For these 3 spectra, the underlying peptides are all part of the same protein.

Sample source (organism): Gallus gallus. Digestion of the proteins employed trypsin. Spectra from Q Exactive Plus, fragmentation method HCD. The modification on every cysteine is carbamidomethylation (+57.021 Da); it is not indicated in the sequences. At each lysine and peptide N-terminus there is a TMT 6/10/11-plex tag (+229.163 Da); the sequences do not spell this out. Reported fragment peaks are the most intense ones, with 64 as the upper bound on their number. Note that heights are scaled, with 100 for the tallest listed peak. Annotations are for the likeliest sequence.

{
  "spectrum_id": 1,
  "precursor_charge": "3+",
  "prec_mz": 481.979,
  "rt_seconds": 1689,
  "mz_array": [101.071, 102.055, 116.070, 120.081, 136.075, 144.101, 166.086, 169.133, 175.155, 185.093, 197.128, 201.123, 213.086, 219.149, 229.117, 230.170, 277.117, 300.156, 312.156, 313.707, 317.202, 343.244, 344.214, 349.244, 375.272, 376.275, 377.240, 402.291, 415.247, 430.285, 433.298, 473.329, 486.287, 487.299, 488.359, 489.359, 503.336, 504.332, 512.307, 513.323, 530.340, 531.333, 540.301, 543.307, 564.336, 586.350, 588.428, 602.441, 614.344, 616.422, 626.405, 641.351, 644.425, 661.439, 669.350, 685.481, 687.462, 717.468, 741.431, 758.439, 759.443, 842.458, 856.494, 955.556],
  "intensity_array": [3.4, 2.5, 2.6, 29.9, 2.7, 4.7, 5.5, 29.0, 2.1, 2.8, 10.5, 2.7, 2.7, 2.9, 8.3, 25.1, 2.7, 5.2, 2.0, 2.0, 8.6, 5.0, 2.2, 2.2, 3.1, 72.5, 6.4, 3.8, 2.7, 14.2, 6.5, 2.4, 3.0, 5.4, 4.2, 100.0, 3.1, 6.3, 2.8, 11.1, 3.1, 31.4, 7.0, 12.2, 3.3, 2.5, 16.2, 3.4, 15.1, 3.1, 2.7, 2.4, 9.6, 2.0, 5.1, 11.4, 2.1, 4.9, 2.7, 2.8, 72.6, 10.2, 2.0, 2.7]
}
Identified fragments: y1 = 376.275, y2 = 489.359, y3 = 588.428, y4 = 685.481, y4^2 = 343.244, b1 = 317.202, b2 = 430.285, b3 = 531.333, b5 = 759.443, b6 = 856.494, b7 = 955.556, b3-H2O = 513.323, b4-H2O = 626.405, b5-H2O = 741.431, a2 = 402.291, a3 = 503.336, internal PV-CO = 169.133, internal DP-CO = 185.093, internal PV = 197.128, internal LD-CO = 201.123, internal DP = 213.086, internal LD = 229.117, internal DPV = 312.156, intact tag = 230.170
Peptide matches: {"SLTLDPVIK": "99%"}
Probably mixed in: NAAGALDLLK, 3+, precursor 481.97. Ions: b2 = 415.247, b3 = 486.287, b4 = 543.307, y3 = 602.441, b5 = 614.344, y4 = 717.468, b7 = 842.458

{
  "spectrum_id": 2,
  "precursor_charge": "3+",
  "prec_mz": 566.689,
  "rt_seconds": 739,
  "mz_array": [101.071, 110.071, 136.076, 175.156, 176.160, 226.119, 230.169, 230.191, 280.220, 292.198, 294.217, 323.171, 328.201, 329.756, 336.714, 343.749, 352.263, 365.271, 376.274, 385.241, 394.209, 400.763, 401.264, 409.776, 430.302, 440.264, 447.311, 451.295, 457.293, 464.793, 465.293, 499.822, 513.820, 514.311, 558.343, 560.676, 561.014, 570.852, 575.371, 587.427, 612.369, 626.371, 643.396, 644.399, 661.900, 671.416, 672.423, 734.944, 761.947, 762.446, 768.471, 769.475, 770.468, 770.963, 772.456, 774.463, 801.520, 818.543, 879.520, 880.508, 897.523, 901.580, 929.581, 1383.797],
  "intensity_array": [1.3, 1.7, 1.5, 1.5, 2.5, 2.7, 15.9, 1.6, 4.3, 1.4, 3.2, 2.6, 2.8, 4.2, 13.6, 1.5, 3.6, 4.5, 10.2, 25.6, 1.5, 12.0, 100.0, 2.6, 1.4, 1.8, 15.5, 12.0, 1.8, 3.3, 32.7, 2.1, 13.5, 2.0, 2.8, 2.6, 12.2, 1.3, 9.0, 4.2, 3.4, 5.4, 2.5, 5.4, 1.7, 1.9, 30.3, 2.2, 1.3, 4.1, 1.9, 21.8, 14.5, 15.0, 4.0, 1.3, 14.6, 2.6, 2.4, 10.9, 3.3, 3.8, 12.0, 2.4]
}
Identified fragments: y1 = 376.274, y2 = 447.311, y3 = 575.371, y4 = 672.423, y4^2 = 336.714, y5 = 769.475, y5^2 = 385.241, b1 = 587.427, b1^2 = 294.217, b2^2 = 343.749, b3 = 801.520, b3^2 = 401.264, b4 = 929.581, b4^2 = 465.293, b5^2 = 513.820, b7^2 = 626.371, b8^2 = 661.900, y3-NH3 = 558.343, y4-NH3^2 = 328.201, y6-NH3 = 880.508, a4 = 901.580, precursor-NH3^3 = 561.014, internal QP = 226.119, internal QPP = 323.171, internal PPQA = 394.209, Q immonium = 101.071, intact tag = 230.169
Peptide matches: {"KVDQPPQAK": "99%"}

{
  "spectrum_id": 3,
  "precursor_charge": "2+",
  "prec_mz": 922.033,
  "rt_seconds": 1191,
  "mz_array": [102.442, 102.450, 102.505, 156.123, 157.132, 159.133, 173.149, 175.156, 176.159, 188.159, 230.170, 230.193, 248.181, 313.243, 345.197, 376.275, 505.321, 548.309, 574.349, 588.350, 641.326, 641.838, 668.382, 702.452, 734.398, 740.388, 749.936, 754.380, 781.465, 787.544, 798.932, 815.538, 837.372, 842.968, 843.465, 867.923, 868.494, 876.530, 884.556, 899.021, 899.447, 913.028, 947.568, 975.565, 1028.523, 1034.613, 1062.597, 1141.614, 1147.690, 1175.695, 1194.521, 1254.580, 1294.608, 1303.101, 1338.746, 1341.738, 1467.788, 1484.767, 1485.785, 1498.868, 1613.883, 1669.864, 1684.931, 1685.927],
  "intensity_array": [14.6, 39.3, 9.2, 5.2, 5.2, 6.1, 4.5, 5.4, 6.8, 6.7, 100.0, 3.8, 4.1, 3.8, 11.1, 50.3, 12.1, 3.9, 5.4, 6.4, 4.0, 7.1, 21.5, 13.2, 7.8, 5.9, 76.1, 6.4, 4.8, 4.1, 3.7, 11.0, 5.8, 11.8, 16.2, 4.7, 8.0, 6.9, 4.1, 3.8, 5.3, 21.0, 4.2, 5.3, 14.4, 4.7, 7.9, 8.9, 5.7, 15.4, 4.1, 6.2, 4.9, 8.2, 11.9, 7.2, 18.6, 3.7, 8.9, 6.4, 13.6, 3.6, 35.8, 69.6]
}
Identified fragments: y1 = 376.275, y2 = 505.321, y3 = 668.382, y4 = 781.465, y5 = 868.494, y6 = 1028.523, y7 = 1141.614, y8 = 1498.868, y8^2 = 749.936, b1 = 345.197, b2 = 702.452, b3 = 815.538, b4 = 975.565, b5 = 1062.597, b6 = 1175.695, b6^2 = 588.350, b7 = 1338.746, b8 = 1467.788, b8^2 = 734.398, a3 = 787.544, a4 = 947.568, a6 = 1147.690, precursor-H2O^2 = 913.028, intact tag = 230.170
Peptide matches: {"DKLCSIYEK": "99%"}

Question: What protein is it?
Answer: Heat shock 70 kDa protein 4 (HSPA4, A0A1D5PPF8).

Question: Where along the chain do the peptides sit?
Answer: KVDQPPQAK (560-568), DKLCSIYEK (630-638), SLTLDPVIK (756-764).

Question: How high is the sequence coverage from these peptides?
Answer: Of the 840 residues in the protein, the peptides cover 27, or 3%.